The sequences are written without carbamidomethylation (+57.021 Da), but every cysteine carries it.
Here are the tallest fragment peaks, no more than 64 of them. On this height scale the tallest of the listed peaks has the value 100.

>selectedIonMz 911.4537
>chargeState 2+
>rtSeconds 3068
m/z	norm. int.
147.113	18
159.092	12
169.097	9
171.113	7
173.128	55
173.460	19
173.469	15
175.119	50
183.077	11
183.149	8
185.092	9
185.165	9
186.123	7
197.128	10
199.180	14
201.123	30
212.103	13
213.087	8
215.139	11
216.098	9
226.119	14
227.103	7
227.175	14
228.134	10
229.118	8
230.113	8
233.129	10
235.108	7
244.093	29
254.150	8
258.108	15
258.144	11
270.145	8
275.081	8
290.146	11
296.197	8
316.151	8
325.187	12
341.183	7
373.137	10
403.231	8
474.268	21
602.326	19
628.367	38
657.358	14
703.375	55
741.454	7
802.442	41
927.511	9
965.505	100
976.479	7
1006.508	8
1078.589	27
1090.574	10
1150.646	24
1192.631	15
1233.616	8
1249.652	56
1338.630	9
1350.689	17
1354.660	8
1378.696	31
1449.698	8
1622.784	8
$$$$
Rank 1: SIDQEGNIYVTQALDR [near certain]
Modifications: none
Chemical formula: C77H124N22O29
Monoisotopic mass: 1820.8905 Da
Error: +1.3 ppm
Intensity explained: 58%
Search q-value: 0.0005
Measured neutral mass: 1820.893 Da
Peptide ends: one end was not made by the enzyme
Interpreted peaks: 175.12 = y1+ +R, 290.15 = y2+ +D, 403.23 = y3+ +L, 474.27 = y4+ +A, 602.33 = y5+ +Q, 703.38 = y6+ +T, 802.44 = y7+ +V, 965.51 = y8+ +Y, 1078.59 = y9+ +I, 1192.63 = y10+ +N, 1249.65 = y11+ +G, 1378.70 = y12+ +E, 201.12 = b2+ +SI, 316.15 = b3+ +D, 173.13 = a2+, 212.10 = int TQ-H2O, 216.10 = int DQ-CO, 228.13 = int NI, 229.12 = int ID, 230.11 = int TQ, 244.09 = int DQ, 258.11 = int QE, 373.14 = int DQE

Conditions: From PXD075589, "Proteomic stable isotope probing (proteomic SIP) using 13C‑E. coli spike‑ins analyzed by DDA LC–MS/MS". Experimental condition: organism: mouse gut microbiome with Escherichia coli spike-in; material: feces peptides spiked with E. coli peptides; treatment: 13C-labeled E. coli peptide spike-in; dose: 2 atom% 13C. Digestion protease: trypsin. The instrument was Orbitrap Fusion, and the fragmentation method was HCD.